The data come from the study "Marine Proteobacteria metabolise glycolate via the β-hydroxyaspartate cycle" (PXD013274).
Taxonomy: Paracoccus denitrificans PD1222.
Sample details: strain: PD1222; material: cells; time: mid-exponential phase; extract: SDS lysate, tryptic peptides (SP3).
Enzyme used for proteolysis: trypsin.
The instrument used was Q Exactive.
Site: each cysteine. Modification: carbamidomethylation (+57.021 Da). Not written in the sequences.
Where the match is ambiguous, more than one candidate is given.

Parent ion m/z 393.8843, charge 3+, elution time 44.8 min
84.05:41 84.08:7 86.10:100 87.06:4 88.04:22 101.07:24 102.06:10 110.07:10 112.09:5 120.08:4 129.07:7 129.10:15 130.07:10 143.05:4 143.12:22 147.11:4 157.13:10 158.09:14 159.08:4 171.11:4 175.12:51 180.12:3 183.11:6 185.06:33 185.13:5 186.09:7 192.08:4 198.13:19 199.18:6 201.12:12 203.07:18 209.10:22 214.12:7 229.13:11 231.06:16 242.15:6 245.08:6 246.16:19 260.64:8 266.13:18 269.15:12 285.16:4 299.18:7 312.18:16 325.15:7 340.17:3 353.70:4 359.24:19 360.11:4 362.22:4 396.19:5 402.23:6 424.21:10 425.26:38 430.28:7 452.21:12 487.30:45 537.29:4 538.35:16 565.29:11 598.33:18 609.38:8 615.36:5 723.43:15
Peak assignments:
Imm-Q-NH3: 84.05
Imm-L/I: 86.10
Imm-Q: 101.07
Imm-H: 110.07
Imm-R-NH3: 112.09
internal GA: 129.07
internal AI-CO: 157.13
y(1)-NH3: 158.09
y(1): 175.12
y(3)²⁺: 180.12
internal AI: 185.13
internal QG: 186.09
b(2): 209.10
y(2)-NH3: 229.13
internal LQ: 242.15
y(2): 246.16
b(3): 266.13
y(3): 359.24
a(4): 424.21
y(4): 430.28
b(4): 452.21
y(5): 487.30
a(5): 537.29
b(5): 565.29
y(6)-NH3: 598.33
y(6): 615.36
Likeliest peptide: AHGWLQGAIAR
ID confidence: secure
Chemical formula: C53H82N18O13; Monoisotopic mass: 1178.6309 Da; Precursor mass error: +0.2 ppm; Matched intensity: 55%; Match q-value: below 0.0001; Source protein: hydroxymethylpyrimidine kinase (Pden_0042, A1AY15); Protein's organism: Paracoccus denitrificans; Precursor neutral mass: 1178.631 Da; Order not fixed by the main ion series: A1-H2
Looks chimeric with: DDEVNAILHR, 3+, precursor 394.54. Ions: b(2) 231.06, y(2) 312.18, b(3) 360.11, y(3) 425.26, y(4) 538.35, y(5) 609.38, y(6) 723.43